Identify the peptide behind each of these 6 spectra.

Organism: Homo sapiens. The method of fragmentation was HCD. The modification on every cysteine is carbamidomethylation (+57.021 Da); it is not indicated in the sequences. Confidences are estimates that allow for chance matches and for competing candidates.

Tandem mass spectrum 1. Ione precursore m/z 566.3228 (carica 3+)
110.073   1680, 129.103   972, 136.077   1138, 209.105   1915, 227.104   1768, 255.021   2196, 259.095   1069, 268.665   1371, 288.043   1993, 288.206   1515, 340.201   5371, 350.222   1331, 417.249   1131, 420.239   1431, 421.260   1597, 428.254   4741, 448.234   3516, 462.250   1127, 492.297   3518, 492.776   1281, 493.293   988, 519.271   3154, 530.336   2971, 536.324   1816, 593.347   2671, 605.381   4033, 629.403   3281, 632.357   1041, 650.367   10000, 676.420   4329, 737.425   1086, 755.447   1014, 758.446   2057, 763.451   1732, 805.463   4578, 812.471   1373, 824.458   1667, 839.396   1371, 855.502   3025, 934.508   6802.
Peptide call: LVHAALAEELGGPVHAL 0.99
Monoisotopic mass: 1695.9308 Da
Source protein: BolA-like protein 1 (BOLA1, Q9Y3E2)
Protein positions: 88-104
Organism: Homo sapiens
Neutral mass: 1695.947 Da
Annotation: 110.073 is H immonium; 209.105 is internal HA; 259.095 is internal EE; 268.665 is y5²⁺; 340.201 is y3; 350.222 is b3; 421.260 is b4; 492.297 is b5; 536.324 is y5; 593.347 is y6; 605.381 is b6; 650.367 is y7; 676.420 is b7; 763.451 is y8; 805.463 is b8; 934.508 is b9

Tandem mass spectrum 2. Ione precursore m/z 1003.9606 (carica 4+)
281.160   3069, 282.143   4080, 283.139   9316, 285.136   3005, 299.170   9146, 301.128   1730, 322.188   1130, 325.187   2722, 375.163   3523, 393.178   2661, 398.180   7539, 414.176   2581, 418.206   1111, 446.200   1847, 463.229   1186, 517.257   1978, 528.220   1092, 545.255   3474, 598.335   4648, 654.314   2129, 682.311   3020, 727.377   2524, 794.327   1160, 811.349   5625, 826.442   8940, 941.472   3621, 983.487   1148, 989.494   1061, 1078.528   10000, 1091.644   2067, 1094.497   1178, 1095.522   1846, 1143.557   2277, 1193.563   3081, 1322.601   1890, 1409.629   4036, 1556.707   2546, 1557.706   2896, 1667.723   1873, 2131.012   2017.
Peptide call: NAIQTYVPWNFHEPWPGQYQFSEDHDVEYFLR 0.90
Monoisotopic mass: 4011.8281 Da
Source protein: Beta-galactosidase (GLB1, P16278)
Protein positions: 78-109
Organism: Homo sapiens
Neutral mass: 4011.813 Da
Annotation: 281.160 is b3-H2O; 282.143 is b3-NH3; 283.139 is internal PGQ; 285.136 is internal FH; 299.170 is b3; 301.128 is internal WN; 375.163 is internal QTY-H2O; 393.178 is internal QTY; 398.180 is internal PWN; 414.176 is internal FHE; 446.200 is internal PGQY; 528.220 is internal NFHE; 545.255 is internal PWNF; 598.335 is y4; 682.311 is internal PWNFH; 727.377 is y5; 811.349 is internal PWNFHE; 826.442 is y6; 941.472 is y7; 1078.528 is y8; 1193.563 is y9; 1322.601 is y10; 1409.629 is y11; 1556.707 is y12; 1557.706 is y12 13C; 1667.723 is y13-NH3

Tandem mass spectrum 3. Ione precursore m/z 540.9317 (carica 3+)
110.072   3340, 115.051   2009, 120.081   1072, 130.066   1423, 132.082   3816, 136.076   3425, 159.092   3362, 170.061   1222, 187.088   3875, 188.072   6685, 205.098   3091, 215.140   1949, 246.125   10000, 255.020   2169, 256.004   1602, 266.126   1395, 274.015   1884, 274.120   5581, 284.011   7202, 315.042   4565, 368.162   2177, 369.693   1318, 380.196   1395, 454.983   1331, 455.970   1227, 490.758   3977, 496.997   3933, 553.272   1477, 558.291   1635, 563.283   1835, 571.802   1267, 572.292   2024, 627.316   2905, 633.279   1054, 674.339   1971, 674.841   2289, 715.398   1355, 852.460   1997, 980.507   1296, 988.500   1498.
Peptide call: SWLEHHVVHQYW 0.99
Monoisotopic mass: 1619.7633 Da
Source protein: Gamma-tubulin complex component 5 (TUBGCP5, Q96RT8)
Protein positions: 214-225
Organism: Homo sapiens
Neutral mass: 1619.773 Da
Annotation: 110.072 is H immonium; 136.076 is Y immonium; 159.092 is W immonium; 187.088 is y1-H2O; 205.098 is y1; 246.125 is a2; 274.120 is b2; 368.162 is y2; 380.196 is internal LEH; 553.272 is y8²⁺; 563.283 is b9²⁺; 627.316 is b10²⁺; 633.279 is y4; 674.339 is y10²⁺; 674.841 is y10²⁺ 13C; 988.500 is b8

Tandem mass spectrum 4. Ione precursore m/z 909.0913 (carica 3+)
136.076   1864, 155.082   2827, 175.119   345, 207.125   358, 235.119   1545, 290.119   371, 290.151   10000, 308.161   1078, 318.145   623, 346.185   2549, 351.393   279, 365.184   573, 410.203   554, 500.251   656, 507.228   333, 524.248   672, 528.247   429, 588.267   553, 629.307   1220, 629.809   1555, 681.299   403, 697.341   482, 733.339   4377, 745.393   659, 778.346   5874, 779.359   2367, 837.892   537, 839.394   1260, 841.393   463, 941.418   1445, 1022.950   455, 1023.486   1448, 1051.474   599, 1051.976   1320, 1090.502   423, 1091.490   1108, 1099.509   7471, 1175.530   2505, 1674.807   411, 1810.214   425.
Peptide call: (pyro)-QVPGYPPSQNPGMTLPHYPYGDGNR 0.90
Monoisotopic mass: 2724.2391 Da
Source protein: BAG family molecular chaperone regulator 4 (BAG4, O95429)
Protein positions: 203-227
Organism: Homo sapiens
Neutral mass: 2724.252 Da
Annotation: 136.076 is Y immonium; 155.082 is internal PG; 175.119 is y1; 207.125 is internal PH-CO; 235.119 is internal PH; 290.119 is internal GMT; 290.151 is b3-H2O; 308.161 is b3; 318.145 is internal PGY; 346.185 is y3; 365.184 is b4; 410.203 is internal PPSQ; 500.251 is a5; 524.248 is internal PPSQN; 528.247 is b5; 588.267 is y10²⁺; 681.299 is y6; 778.346 is y7; 837.892 is y15²⁺; 941.418 is y8; 1023.486 is a10; 1051.474 is b10; 1090.502 is y20-H2O²⁺; 1099.509 is y20²⁺; 1175.530 is y10

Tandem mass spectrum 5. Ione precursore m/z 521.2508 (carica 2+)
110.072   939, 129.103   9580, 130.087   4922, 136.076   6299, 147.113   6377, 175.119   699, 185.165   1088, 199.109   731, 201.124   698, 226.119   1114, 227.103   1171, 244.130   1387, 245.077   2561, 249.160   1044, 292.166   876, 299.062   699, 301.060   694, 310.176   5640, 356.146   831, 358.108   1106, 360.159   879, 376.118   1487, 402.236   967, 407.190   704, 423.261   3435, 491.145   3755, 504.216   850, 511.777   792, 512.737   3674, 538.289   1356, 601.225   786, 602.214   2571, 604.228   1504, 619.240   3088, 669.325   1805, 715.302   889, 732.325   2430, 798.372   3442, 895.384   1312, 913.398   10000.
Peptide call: KDEMDLYK 0.99
Monoisotopic mass: 1040.4848 Da
Source protein: Rab11 family-interacting protein 4 (RAB11FIP4, Q86YS3)
Protein positions: 469-476
Organism: Homo sapiens
Neutral mass: 1040.487 Da
Annotation: 129.103 is y1-H2O; 130.087 is y1-NH3; 136.076 is Y immonium; 147.113 is y1; 226.119 is b2-H2O; 227.103 is b2-NH3; 244.130 is b2; 245.077 is internal DE; 292.166 is y2-H2O; 310.176 is y2; 356.146 is b3-NH3; 358.108 is internal DEM-H2O; 360.159 is internal MDL; 376.118 is internal DEM; 423.261 is y3; 491.145 is internal DEMD; 504.216 is b4; 512.737 is prec-NH3²⁺; 538.289 is y4; 601.225 is b5-H2O; 602.214 is b5-NH3; 619.240 is b5; 669.325 is y5; 715.302 is b6-NH3; 732.325 is b6; 798.372 is y6; 895.384 is b7; 913.398 is y7

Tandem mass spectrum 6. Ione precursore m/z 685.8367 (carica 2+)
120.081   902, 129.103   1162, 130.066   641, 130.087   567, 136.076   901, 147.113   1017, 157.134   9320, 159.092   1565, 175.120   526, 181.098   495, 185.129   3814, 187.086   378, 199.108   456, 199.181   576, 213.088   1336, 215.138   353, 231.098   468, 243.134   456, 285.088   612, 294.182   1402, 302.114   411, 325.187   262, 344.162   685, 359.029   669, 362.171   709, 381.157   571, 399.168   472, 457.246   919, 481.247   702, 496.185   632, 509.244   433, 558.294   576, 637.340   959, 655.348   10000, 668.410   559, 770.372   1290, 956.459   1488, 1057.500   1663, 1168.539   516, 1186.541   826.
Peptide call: ALETWDPTYFK 0.99
Monoisotopic mass: 1369.6554 Da
Source protein: P2X purinoceptor 6 (P2RX6, O15547)
Protein positions: 216-226
Organism: Homo sapiens
Neutral mass: 1369.659 Da
Annotation: 120.081 is F immonium; 129.103 is y1-H2O; 130.087 is y1-NH3; 136.076 is Y immonium; 147.113 is y1; 157.134 is a2; 159.092 is W immonium; 181.098 is internal PT-H2O; 185.129 is b2; 199.108 is internal PT; 213.088 is internal DP; 215.138 is internal LE-CO; 231.098 is internal ET; 243.134 is internal LE; 294.182 is y2; 302.114 is internal WD; 344.162 is internal PTY-H2O; 362.171 is internal PTY; 399.168 is internal WDP; 457.246 is y3; 509.244 is internal PTYF; 558.294 is y4; 637.340 is y5-H2O; 655.348 is y5; 770.372 is y6; 956.459 is y7; 1057.500 is y8; 1168.539 is y9-H2O; 1186.541 is y9